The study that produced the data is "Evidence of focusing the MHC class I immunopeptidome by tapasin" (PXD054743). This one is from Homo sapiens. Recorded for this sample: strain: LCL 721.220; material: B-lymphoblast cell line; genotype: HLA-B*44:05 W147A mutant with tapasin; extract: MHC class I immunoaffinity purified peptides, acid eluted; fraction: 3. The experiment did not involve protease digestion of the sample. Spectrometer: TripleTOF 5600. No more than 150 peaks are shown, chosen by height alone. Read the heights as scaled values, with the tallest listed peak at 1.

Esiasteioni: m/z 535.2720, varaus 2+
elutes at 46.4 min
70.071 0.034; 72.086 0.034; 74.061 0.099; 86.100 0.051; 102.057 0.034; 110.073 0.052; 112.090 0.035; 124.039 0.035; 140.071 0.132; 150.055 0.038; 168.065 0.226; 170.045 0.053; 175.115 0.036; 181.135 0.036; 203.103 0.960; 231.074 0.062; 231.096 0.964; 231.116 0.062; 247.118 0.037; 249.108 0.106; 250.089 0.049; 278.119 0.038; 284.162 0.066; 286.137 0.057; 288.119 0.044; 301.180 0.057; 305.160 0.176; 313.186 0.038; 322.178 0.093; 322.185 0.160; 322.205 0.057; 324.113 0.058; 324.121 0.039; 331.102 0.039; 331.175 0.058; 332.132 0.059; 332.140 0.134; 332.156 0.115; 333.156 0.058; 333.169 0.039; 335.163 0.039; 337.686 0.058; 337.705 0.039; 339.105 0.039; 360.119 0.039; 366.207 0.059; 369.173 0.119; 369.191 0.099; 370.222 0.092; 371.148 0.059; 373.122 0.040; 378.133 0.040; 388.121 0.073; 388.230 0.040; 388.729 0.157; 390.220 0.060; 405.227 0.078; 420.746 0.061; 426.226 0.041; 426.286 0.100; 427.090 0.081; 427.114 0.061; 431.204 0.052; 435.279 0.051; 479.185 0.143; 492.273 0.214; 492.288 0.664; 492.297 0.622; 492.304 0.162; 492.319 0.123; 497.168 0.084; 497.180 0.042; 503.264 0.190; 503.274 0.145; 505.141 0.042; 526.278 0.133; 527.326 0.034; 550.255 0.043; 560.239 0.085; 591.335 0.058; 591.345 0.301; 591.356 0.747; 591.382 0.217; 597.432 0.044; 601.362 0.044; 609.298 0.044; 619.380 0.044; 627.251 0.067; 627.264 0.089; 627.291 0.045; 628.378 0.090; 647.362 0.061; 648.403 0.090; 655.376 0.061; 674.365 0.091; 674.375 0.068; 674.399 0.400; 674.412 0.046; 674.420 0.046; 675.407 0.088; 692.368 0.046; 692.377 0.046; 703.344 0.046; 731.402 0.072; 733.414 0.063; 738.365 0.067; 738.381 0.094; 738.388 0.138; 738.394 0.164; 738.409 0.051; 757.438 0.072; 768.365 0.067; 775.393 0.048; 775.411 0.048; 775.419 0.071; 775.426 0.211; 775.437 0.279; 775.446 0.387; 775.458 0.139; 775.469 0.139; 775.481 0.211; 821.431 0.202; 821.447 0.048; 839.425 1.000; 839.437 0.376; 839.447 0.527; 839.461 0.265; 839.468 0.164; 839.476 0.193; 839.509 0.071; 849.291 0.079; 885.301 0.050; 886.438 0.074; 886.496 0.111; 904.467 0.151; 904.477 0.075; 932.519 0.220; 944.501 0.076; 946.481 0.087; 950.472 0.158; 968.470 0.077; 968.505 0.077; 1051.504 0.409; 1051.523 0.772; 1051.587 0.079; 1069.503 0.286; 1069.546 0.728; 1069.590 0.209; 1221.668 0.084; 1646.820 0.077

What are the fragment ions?
y2 322.185, y3 435.279, y4 492.297, y5 591.356, y6 738.394, y7 839.447, y8 968.470, b2 231.096, b3 332.140, b4 479.185, b8 904.467, y2-NH3 305.160, y6-CH4SO 674.399, y7-CH4SO 775.446, y7-H2O 821.431, y8-CH4SO 904.477, y8-H2O 950.472, b5-H2O 560.239, b8-H2O 886.438, a1 74.061, a2 203.103, prec-CH4SO++ 503.274, prec-H2O++ 526.278, ETM[Oxidation]-H2O internal 360.119, ETM[Oxidation] internal 378.133, VGIR internal 426.286, imm. E 102.057, y6-CH4SO isotope 675.407

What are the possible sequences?
TETM[Oxidation]VGIRF
Confidence: 99%

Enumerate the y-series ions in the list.
y2, y3, y4, y5, y6, y7 and y8.

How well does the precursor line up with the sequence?
+1.9 ppm, based on a calculated m/z of 535.2710.

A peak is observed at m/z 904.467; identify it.
At m/z 904.467 the ion is b8, which denotes the first 8 residues (TETMVGIR), charge 1+.